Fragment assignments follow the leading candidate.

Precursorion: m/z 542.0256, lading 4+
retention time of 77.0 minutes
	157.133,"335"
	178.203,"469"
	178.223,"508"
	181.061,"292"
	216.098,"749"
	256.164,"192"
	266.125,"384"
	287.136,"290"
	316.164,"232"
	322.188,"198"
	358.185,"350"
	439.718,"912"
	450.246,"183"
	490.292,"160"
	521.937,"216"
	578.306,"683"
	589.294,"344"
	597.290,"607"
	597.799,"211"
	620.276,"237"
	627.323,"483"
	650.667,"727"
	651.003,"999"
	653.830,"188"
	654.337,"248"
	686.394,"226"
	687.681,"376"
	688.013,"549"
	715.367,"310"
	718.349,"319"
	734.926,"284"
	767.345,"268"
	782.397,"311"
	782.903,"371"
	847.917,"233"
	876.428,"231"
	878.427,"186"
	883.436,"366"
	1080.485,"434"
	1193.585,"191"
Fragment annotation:
* 322.19 = y2 +FR
* 450.25 = y3 +Q
* 578.31 = y4 +Q
* 715.37 = y5 +H
* 358.19 = y5^2
* 878.43 = y6 +Y
* 439.72 = y6^2
* 1080.49 = y8 +SD
* 597.29 = y9^2 +I
* 653.83 = y10^2 +I
* 718.35 = y11^2 +E
* 782.40 = y12^2 +K
* 521.94 = y12^3
* 847.92 = y13^2 +M
* 883.44 = y14^2 +A
* 589.29 = y14^3
* 650.67 = y16^3 +AI
* 216.10 = b2 +SQ
* 287.14 = b3 +A
* 256.16 = internal AIA
* 266.13 = internal HQ
* 651.00 = y16^3 M+1
* 654.34 = y10^2 M+1
* 782.90 = y12^2 M+1
Ranked matches:
#1 SQAIAMKEIISDYHQQFR: very strong
Mods: none; Formula: C95H149N27O29S; Calculated monoisotopic mass: 2164.0735 Da; Error: -0.1 ppm; Bonds covered: 14 of 17; Observed mass: 2164.073 Da; Order not fixed by the main ion series: S1-Q2, S11-D12, F17-R18

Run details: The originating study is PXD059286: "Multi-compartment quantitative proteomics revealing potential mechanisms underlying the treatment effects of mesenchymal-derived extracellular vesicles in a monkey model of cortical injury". The sample was sourced from Macaca mulatta. Experimental condition: material: depleted plasma; health: cortical injury of primary motor cortex; time: 14 days after injury (before second infusion). Digest: trypsin. Run on Orbitrap Fusion Lumos, fragmented with HCD.